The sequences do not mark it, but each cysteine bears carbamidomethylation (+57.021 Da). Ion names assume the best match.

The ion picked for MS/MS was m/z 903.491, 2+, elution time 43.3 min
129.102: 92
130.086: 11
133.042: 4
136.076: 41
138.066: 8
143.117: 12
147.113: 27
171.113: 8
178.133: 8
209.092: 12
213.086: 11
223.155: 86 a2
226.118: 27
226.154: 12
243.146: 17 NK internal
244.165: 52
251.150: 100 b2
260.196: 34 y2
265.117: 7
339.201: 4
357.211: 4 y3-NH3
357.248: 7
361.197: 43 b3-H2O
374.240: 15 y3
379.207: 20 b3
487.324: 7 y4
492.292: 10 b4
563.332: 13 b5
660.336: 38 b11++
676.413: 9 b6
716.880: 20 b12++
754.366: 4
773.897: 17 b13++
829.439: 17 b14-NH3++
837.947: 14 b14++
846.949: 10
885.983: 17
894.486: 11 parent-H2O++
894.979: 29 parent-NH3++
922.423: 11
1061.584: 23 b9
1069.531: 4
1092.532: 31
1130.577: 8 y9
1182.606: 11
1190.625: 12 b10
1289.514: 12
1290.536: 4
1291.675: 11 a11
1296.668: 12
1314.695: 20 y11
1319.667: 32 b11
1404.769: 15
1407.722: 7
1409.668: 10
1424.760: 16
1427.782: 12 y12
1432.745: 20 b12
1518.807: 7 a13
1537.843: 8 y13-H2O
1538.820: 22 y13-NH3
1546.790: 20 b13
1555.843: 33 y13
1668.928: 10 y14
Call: HLQLAIRNDEELNKL [confident]
Mods: none; Intensity explained: 59%; Cleavages seen: 12 of 14; Precursor neutral mass: 1804.967 Da

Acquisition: Species: Homo sapiens. The sample: clinical group: rheumatoid arthritis; material: CD4+ T cells; method: LC-MS/MS Q Exactive. The peptide ions were fragmented by HCD.